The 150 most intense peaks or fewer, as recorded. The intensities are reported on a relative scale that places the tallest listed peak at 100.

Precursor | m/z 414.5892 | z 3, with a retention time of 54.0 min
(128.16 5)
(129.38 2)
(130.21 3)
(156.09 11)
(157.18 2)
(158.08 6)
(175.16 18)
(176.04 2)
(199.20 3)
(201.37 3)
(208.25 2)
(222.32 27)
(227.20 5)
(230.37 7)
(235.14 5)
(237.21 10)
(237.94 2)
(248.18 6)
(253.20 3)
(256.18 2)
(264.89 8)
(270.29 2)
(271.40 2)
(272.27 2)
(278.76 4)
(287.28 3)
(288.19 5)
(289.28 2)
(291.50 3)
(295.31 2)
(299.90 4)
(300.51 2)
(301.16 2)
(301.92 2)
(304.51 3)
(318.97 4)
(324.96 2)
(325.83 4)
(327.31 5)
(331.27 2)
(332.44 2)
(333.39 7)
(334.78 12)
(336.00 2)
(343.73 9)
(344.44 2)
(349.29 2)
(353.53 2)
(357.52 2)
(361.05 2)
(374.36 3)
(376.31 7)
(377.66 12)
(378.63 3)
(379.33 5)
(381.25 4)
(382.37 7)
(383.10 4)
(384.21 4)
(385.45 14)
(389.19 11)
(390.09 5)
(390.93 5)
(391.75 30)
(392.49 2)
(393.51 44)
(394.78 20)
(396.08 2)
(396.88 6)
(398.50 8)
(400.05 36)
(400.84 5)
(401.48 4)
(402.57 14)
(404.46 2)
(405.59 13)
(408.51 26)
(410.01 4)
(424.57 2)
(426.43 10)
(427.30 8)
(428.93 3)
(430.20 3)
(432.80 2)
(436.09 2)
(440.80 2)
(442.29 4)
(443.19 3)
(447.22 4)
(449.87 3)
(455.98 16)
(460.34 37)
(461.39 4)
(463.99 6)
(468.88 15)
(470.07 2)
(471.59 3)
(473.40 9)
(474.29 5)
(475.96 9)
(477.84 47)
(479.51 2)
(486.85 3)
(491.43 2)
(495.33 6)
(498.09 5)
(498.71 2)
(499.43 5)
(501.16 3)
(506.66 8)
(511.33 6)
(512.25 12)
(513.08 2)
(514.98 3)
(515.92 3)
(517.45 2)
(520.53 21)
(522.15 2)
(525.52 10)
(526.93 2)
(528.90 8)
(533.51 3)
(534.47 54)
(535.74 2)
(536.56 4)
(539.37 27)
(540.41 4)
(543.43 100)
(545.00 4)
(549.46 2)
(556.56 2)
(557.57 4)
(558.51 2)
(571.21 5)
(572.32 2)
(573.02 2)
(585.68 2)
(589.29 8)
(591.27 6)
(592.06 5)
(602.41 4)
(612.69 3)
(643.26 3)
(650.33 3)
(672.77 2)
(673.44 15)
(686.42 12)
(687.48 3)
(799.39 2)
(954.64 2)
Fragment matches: y1 = 175.16, y2 = 288.19, y3 = 389.19, y4 = 460.34, y5 = 589.29, y6 = 686.42, y6^2+ = 343.73, y7^2+ = 400.05, b1 = 287.28, b7 = 954.64, b7^2+ = 477.84, b8^2+ = 534.47, y6-H2O^2+ = 334.78, b2-NH3 = 426.43, b3-NH3 = 539.37, b7-H2O^2+ = 468.88, b8-H2O^2+ = 525.52, b2^2+ or y4-NH3^2+ = 222.32, y4 iso1 = 461.39, b3-NH3 iso1 = 540.41, y6 iso1 = 687.48
Plausible peptides:
1. [TMT6plex]-GRLPEATLR - 0.99
Formula: C51[13C]4H97N16[15N]O15 | Error: +0.3 ppm | Cleavages seen: 8 of 8 | Order not fixed by the main ion series: none

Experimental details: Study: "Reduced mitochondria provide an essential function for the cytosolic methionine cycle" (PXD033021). Organism(s): Paratrimastix pyriformis. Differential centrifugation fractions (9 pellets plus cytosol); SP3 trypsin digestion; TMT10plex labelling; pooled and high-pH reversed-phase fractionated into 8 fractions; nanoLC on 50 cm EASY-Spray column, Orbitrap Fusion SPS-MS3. Experimental condition: material: cells; tmt channels: differential centrifugation subcellular fractions (LOPIT). Protease for the digest: trypsin. The peptide ions were fragmented by CID; the mass spectrometer was Orbitrap Fusion. Expect fragment mass errors of up to 0.5 m/z.